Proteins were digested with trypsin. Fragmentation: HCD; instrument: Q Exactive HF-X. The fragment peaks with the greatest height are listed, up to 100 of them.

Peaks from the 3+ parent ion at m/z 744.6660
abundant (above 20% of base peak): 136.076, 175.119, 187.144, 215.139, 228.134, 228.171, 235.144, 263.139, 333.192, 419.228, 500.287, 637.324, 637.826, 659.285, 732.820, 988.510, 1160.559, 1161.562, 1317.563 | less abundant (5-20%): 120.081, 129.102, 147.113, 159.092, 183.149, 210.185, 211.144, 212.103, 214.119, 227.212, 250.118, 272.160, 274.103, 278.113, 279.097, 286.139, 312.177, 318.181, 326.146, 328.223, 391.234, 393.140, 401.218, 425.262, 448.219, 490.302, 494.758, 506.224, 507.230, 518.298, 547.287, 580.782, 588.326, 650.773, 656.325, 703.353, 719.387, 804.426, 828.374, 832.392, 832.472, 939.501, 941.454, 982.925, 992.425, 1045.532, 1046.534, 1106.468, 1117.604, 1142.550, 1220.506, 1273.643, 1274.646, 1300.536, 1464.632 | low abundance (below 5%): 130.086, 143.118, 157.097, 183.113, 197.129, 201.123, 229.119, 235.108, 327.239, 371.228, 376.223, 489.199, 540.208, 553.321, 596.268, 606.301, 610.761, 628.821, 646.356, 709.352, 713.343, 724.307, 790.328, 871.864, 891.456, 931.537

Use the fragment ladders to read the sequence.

Given a precursor m/z of 744.6660 and a charge of 3+, the neutral mass equals 2230.976 Da.

y-ion ladder, read starting at the C-terminus, from H2O plus a proton (19.018):
y1 175.119: +156.101 = R
y2 312.177: +137.058 = H
y3 425.262: +113.085 = L/I
y4 588.326: +163.064 = Y
y5 703.353: +115.027 = D
y6 832.392: +129.039 = E
y7 992.425: +160.033 = C(+57.02)
y8 1106.468: +114.043 = N
y9 1220.506: +114.038 = N
y10 1317.563: +97.057 = P
y11 1464.632: +147.069 = F
From the final y ion to the full peptide (MH+): 767.35 = a gap (residues unknown)

b ladder (N-terminus first), start = proton (1.007):
b2 263.139: +262.132 = possibly V + Y
b3 376.223: +113.084 = L/I

Joining the ladders at b 376.223 and y 1464.632: 392.14 = a gap (residues unknown)

Sequence with mass gaps: <gap 262.132>L<gap 392.14>FPNNC(cam)EDYLHR. L = Leu or Ile.

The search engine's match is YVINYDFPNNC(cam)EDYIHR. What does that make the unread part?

Gap 262.132 -> YV (262.132)
Gap 392.14 -> NYD (392.133)
Total: 2230.974 Da calculated, 2230.976 Da from the precursor.

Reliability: secure
Explained peaks: 235.144: a2; 136.076: imm. Y; 263.139: b2; 659.285: y10(2+); 1317.563: y10; 175.119: y1; 732.820: y11(2+); 312.177: y2; 393.140: int. NYD; 588.326: y4; 120.081: imm. F; 650.773: y10-NH3(2+); 703.353: y5; 992.425: y7; 832.392: y6; 1106.468: y8; 425.262: y3; 1220.506: y9; 1300.536: y10-NH3; 506.224: int. INYD; 1464.632: y11; 326.146: int. PNN; 724.307: y11-NH3(2+); 610.761: y9(2+); 871.864: y13(2+); 540.208: int. NYDF; 376.223: b3; 790.328: y12(2+)
Another precursor seems to contribute: TLLNGPSGTVVDWK [z=2] - 147.113: y1; 215.139: b2; 328.223: b3; 333.192: y2; 448.219: y3; 547.287: y4; 646.356: y5; 804.426: y7; 891.456: y8; 988.510: y9; 1045.532: y10